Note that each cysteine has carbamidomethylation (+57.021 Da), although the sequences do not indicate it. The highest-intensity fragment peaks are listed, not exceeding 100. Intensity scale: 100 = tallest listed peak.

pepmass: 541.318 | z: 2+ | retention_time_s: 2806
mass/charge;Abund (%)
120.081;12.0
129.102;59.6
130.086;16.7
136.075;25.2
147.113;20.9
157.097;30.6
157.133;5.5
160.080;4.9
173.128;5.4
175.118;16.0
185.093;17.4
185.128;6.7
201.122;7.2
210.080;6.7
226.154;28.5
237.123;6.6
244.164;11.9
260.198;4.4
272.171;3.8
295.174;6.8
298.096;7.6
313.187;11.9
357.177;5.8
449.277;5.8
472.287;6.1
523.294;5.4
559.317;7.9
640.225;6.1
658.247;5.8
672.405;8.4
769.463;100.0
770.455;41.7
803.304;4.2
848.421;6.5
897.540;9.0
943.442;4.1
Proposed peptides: {"SPKPLSPSLR": "99%"}
Theoretical neutral mass: 1080.6291 Da
Explained intensity: 49%
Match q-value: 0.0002
Protein's organism: Rattus norvegicus
Precursor neutral mass: 1080.621 Da
Residues whose order the peaks leave open: S1-P2, P7-L9
Ion assignments: y1 +R 175.118, y4 +PSL 472.287, y5 +S 559.317, y6 +L 672.405, y7 +P 769.463, y8 +K 897.540, y8 2+ 449.277, b2 +SP 185.093, b3 +K 313.187, b3-H2O 295.174, a2 157.097, int(LS-CO) 173.128, int(LS) 201.122, int(PK) 226.154

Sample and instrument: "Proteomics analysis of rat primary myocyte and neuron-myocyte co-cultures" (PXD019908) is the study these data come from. Derived from Rattus norvegicus. Digestion enzyme: trypsin. The instrument was Q Exactive.